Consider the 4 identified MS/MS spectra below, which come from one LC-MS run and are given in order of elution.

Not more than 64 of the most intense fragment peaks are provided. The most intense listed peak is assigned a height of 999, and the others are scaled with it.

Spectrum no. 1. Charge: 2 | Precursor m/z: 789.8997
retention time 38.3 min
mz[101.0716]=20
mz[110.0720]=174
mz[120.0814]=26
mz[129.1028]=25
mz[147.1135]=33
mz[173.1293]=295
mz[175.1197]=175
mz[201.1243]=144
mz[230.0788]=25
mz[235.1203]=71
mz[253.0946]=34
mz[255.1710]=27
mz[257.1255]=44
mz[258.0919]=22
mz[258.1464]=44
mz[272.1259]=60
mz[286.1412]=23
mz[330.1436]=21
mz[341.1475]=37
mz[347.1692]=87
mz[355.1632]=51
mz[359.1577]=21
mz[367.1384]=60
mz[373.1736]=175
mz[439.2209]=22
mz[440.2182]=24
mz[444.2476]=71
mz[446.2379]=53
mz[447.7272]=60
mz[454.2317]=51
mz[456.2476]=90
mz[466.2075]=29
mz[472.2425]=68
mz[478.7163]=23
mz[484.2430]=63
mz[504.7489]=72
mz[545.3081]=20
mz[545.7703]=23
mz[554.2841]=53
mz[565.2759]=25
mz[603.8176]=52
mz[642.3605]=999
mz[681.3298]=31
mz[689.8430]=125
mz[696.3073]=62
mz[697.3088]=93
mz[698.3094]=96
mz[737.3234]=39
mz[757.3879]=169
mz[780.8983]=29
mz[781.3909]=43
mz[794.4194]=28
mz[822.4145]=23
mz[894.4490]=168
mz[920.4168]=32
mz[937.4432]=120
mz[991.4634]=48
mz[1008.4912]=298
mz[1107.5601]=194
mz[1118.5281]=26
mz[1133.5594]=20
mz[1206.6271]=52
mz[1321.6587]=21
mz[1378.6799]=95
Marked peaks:
y1 +R	175.1197
y3 +GD	347.1692
y4 +V	446.2379
y5 +V	545.3081
y6 +P	642.3605
y7 +D	757.3879
y8 +H	894.4490
y8^2	447.7272
y9 +N	1008.4912
y9^2	504.7489
y10 +V	1107.5601
y10^2	554.2841
y11 +V	1206.6271
y11^2	603.8176
y12 +D	1321.6587
y13 +G	1378.6799
y13^2	689.8430
b2 +SI	201.1243
b3 +G	258.1464
b4 +D	373.1736
b5 +V	472.2425
b8 +VNH	822.4145
b9 +D	937.4432
b11 +PV	1133.5594
y3-17	330.1436
y9-17	991.4634
y10-17^2	545.7703
y13-17^2	681.3298
b4-18	355.1632
b5-18	454.2317
b9-17	920.4168
a2	173.1293
a5	444.2476
a8	794.4194
precursor-18^2	780.8983
precursor-17^2	781.3909
HD internal	253.0946
GDV internal	272.1259
IGD internal	286.1412
NHD internal	367.1384
VNHD internal	466.2075
imm(H)	110.0720
Candidates, best first: {"SIGDVVNHDPVVGDR": "99%"}
PTMs: none; Formula: C66H107N21O24; Source protein: Glycogen phosphorylase, brain form (PYGB, P11216)

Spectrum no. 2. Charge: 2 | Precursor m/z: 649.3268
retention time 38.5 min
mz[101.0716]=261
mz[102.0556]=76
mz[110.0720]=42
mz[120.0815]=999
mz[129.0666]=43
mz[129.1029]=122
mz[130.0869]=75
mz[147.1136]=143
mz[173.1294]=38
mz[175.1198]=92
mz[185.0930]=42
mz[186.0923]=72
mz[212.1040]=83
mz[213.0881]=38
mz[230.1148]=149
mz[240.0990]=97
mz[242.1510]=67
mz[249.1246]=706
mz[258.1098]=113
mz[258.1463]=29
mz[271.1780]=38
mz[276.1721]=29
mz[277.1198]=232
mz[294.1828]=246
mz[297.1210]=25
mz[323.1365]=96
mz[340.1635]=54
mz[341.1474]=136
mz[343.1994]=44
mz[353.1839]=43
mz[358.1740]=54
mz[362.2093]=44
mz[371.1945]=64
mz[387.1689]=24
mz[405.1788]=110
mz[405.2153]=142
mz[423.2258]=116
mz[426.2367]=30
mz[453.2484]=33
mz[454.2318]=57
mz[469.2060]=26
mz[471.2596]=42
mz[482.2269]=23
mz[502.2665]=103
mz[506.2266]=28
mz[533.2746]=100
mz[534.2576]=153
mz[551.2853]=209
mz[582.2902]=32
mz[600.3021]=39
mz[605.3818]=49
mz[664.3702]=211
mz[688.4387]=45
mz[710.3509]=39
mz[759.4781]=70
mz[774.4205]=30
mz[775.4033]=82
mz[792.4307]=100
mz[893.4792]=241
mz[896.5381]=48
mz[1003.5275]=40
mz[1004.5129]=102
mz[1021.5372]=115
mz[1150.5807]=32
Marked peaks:
y1 +K	147.1136
y2 +F	294.1828
y3 +E	423.2258
y4 +Q	551.2853
y5 +I	664.3702
y6 +Q	792.4307
y7 +T	893.4792
y8 +Q	1021.5372
y9 +E	1150.5807
b2 +FE	277.1198
b3 +Q	405.1788
b4 +T	506.2266
y1-18	129.1029
y1-17	130.0869
y2-18	276.1721
y3-18	405.2153
y4-18	533.2746
y4-17	534.2576
y6-18	774.4205
y6-17	775.4033
y8-18	1003.5275
y8-17	1004.5129
y8-18^2	502.2665
b3-18	387.1689
a2	249.1246
QT-18 internal	212.1040
QT internal	230.1148
EQ-18 internal	240.0990
QI internal	242.1510
EQ internal	258.1098
QTQ-18 internal	340.1635
TQI internal	343.1994
IQE-18 internal	353.1839
QTQ internal	358.1740
IQE internal	371.1945
QTQI internal	471.2596
imm(Q)	101.0716
imm(E)	102.0556
imm(F)	120.0815
Candidates, best first: {"FEQTQIQEFK": "99%"}
PTMs: none; Formula: C59H88N14O19

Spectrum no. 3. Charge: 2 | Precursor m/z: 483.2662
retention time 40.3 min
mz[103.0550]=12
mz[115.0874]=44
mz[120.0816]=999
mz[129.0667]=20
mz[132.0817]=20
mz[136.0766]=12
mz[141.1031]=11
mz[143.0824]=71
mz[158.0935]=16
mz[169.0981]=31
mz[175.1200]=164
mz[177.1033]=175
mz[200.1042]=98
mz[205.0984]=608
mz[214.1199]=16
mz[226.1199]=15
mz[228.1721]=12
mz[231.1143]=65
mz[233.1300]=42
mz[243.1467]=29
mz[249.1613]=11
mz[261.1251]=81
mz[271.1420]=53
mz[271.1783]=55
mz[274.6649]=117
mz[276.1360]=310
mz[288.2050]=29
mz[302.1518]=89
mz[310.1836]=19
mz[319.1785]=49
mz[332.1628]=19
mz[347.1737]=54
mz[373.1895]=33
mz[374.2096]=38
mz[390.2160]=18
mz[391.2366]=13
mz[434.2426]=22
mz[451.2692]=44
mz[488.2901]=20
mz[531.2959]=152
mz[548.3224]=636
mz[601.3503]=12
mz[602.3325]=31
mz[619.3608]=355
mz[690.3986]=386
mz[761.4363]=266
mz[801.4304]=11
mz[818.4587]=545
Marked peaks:
y1 +R	175.1200
y2 +L	288.2050
y3 +Y	451.2692
y4 +P	548.3224
y4^2	274.6649
y5 +A	619.3608
y5^2	310.1836
y6 +A	690.3986
y7 +A	761.4363
y8 +G	818.4587
b2 +FG	205.0984
b3 +A	276.1360
b4 +A	347.1737
y1-17	158.0935
y2-17	271.1783
y3-17	434.2426
y4-17	531.2959
y5-17	602.3325
y8-17	801.4304
a2	177.1033
a4	319.1785
AA-28 internal	115.0874
GA internal	129.0667
AP-28 internal	141.1031
AA internal	143.0824
AP internal	169.0981
GAA internal	200.1042
AAA internal	214.1199
PY-28 internal	233.1300
PY internal	261.1251
GAAA internal	271.1420
APY internal	332.1628
PYL internal	374.2096
imm(F)	120.0816
imm(Y)	136.0766
Candidates, best first: {"FGAAAPYLR": "99%"}
PTMs: none; Formula: C46H68N12O11; Source protein: Myosin-7 (MYH7, P12883)

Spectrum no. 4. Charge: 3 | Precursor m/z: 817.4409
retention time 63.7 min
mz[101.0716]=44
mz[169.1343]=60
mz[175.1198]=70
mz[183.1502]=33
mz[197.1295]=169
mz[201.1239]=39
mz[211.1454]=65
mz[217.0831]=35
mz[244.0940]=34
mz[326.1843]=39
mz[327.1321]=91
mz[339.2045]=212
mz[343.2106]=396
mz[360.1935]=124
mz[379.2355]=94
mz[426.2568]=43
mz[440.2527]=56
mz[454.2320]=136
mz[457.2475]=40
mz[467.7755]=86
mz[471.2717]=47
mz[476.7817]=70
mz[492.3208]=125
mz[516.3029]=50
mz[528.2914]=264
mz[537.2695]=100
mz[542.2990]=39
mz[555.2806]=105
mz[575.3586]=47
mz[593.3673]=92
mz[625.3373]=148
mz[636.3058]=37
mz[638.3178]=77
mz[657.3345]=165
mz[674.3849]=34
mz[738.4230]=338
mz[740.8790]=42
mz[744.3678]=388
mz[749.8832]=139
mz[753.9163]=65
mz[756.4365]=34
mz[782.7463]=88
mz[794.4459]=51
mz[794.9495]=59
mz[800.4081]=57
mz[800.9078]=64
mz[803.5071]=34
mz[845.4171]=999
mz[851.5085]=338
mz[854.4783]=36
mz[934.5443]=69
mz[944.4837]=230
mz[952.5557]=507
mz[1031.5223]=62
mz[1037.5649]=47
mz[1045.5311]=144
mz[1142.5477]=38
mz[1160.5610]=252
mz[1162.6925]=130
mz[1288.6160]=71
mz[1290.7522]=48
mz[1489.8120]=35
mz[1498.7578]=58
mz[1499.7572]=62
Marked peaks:
y1 +R	175.1198
y3 +PA	343.2106
y4 +Q	471.2717
y5 +G	528.2914
y6 +E	657.3345
y7 +S	744.3678
y8 +T	845.4171
y9 +V	944.4837
y10 +T	1045.5311
y11 +D	1160.5610
y12 +Q	1288.6160
y14 +PL	1498.7578
y14^2	749.8832
y15^2 +T	800.4081
b2 +PV	197.1295
b3 +Y	360.1935
b4 +P	457.2475
b6 +PA	625.3373
b7 +I	738.4230
b8 +I	851.5085
b9 +T	952.5557
b11 +PL	1162.6925
b12 +Q	1290.7522
y3-17	326.1843
y11-18	1142.5477
y12-17^2	636.3058
y14-18^2	740.8790
b9-18	934.5443
b14-17	1489.8120
a2	169.1343
PL-28 internal	183.1502
TV internal	201.1239
PL internal	211.1454
DT internal	217.0831
QD internal	244.0940
PLQ internal	339.2045
PPAI internal	379.2355
TPLQ internal	440.2527
PLQD internal	454.2320
PPAII internal	492.3208
PLQDT internal	555.2806
PPAIIT internal	593.3673
imm(Q)	101.0716
y15^2 iso1	800.9078
y14 iso1	1499.7572
Candidates, best first: {"PVYPPAIITPLQDTVTSEGQPAR": "99%"}
PTMs: none; Formula: C110H176N28O35; Source protein: Titin (TTN, Q8WZ42)

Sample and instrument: Species: Homo sapiens. Sample details: clinical group: histologically normal; time: adult; material: heart; extract: basic reversed-phase peptide fractionation; method: basic reversed-phase fractionation, LTQ Orbitrap Velos; fraction: 22. Fragmentation method: HCD.